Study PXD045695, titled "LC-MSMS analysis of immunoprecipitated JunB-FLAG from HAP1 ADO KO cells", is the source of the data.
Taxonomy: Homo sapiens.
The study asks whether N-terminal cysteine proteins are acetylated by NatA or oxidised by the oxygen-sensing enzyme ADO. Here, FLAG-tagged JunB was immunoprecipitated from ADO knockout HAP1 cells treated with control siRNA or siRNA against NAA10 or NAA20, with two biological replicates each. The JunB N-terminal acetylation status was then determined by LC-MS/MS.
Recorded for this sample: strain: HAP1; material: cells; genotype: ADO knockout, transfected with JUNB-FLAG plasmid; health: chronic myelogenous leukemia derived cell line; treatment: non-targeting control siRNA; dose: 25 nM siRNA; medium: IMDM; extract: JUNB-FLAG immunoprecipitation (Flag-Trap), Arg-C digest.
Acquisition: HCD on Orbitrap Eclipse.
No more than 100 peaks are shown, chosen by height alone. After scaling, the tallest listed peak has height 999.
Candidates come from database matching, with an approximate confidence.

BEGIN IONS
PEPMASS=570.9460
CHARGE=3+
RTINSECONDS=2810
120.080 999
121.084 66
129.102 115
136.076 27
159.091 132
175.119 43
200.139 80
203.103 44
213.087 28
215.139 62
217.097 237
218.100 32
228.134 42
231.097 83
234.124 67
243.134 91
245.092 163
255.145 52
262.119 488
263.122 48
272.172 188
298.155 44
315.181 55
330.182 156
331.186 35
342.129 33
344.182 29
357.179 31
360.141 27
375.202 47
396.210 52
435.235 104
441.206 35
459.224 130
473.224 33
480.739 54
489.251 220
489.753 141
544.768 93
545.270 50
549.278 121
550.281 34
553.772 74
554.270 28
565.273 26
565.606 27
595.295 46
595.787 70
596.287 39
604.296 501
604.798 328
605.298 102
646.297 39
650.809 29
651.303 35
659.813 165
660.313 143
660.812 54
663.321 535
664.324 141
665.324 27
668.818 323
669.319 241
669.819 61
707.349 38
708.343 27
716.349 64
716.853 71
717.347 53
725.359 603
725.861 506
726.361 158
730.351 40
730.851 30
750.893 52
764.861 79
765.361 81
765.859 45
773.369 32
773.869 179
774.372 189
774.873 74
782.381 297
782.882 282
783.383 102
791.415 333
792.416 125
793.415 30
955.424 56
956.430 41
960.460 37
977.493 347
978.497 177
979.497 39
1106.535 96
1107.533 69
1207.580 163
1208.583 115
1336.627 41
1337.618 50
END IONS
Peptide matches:
- FNLETEWKNNYPR - very strong
PTMs: none
Monoisotopic mass: 1709.8162 Da
Error: +0.0 ppm
Bond coverage: 12 of 12
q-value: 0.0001
Source protein: Dynamin-like GTPase OPA1, mitochondrial (OPA1, O60313)
Residues: 572-584
Fragment annotation: 120.080 imm F, 121.084 imm F iso1, 136.076 imm Y, 159.091 imm W, 175.119 y1, 200.139 internal NL-28, 203.103 internal ET-28, 213.087 internal ET-18, 215.139 internal LE-28, 228.134 internal NL, 231.097 internal ET, 234.124 a2, 243.134 internal LE, 245.092 b2-17, 255.145 y2-17, 262.119 b2, 263.122 b2 iso1, 272.172 y2, 315.181 internal WK, 342.129 internal ETE-18, 344.182 internal LET, 357.179 internal NLE, 360.141 internal ETE, 375.202 b3, 396.210 y6^2+, 435.235 y3, 473.224 internal LETE, 480.739 y7-17^2+, 489.251 y7^2+, 489.753 y7^2+ iso1, 544.768 y8-18^2+, 545.270 internal TEWK, 549.278 y4, 550.281 y4 iso1, 553.772 y8^2+, 554.270 y8^2+ iso1, 565.273 precursor-17^3+, 565.606 precursor-17^3+ iso1, 595.295 y9-18^2+, 595.787 y9-17^2+, 596.287 y9-17^2+ iso1, 604.296 y9^2+, 604.798 y9^2+ iso1, 605.298 y9^2+ iso2, 646.297 y5-17, 659.813 y10-18^2+, 660.313 y10-18^2+ iso1, 660.812 y10-18^2+ iso2, 663.321 y5, 664.324 y5 iso1, 665.324 y5 iso2, 668.818 y10^2+, 669.319 y10^2+ iso1, 669.819 y10^2+ iso2, 716.349 y11-18^2+, 716.853 y11-17^2+, 725.359 y11^2+, 725.861 y11^2+ iso1, 726.361 y11^2+ iso2, 773.369 y12-18^2+, 773.869 y12-17^2+, 774.372 y12-17^2+ iso1, 774.873 y12-17^2+ iso2, 782.381 y12^2+, 782.882 y12^2+ iso1, 783.383 y12^2+ iso2, 791.415 y6, 792.416 y6 iso1, 793.415 y6 iso2, 960.460 y7-17, 977.493 y7, 978.497 y7 iso1, 979.497 y7 iso2, 1106.535 y8, 1107.533 y8 iso1, 1207.580 y9, 1208.583 y9 iso1, 1336.627 y10